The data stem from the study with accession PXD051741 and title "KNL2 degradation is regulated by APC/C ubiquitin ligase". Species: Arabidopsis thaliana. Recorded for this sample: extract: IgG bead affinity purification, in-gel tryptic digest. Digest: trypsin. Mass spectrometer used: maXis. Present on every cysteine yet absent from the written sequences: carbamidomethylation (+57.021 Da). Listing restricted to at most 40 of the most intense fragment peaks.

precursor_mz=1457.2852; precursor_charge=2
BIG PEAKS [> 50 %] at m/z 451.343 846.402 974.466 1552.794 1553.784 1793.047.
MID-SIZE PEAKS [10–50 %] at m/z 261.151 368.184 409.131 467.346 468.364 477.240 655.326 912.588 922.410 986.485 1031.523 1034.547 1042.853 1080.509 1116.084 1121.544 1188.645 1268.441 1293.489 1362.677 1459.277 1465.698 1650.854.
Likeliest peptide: DDFQNLIQFPEVEVVEVLLEIIGVR
Match probability: 0.60
Alternative assignments: n/a
Ions assigned: 912.588 (y8); 1793.047 (y16); 846.402 (b7); 974.466 (b8 +Q); 1121.544 (b9 +F)